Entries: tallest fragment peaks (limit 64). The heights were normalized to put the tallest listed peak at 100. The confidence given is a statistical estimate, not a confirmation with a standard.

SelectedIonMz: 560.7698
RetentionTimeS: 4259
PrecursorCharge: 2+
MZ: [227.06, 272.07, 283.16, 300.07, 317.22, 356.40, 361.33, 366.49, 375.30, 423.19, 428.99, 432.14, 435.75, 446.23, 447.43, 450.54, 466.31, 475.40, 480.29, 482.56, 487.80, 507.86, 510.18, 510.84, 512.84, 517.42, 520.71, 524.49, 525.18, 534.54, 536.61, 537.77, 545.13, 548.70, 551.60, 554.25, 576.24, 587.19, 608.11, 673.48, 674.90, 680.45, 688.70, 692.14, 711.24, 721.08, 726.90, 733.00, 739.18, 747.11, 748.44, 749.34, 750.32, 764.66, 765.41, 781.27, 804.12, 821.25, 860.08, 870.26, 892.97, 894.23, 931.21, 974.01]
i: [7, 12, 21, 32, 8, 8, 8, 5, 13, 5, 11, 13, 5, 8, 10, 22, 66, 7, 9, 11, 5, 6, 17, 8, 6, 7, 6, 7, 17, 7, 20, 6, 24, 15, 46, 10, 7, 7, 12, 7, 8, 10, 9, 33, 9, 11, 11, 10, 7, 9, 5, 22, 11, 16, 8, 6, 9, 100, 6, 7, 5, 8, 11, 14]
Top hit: AC[+125.0477]EFLDGIK
Assignment confidence: 0.99
PTMs: N-ethylmaleimide on C2
Calculated monoisotopic mass: 1119.5270 Da
Bonds covered: 6 of 8
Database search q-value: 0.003
Neutral mass: 1119.525 Da
Marked peaks: a_2 (272.07) | b_2 (300.07) | y_3 (317.22) | b_3 (428.99) | y_4 (432.14) | y_8^2 (525.18) | y_5 (545.13) | precursor-18^2 (551.60) | b_4 (576.24) | y_6 (692.14) | b_6 (804.12) | y_7 (821.25)

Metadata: The peptides come from proteins digested with trypsin. For these measurements the instrument was Orbitrap Fusion Lumos and fragmentation was done by CID. Fragment tolerance: 0.5 m/z.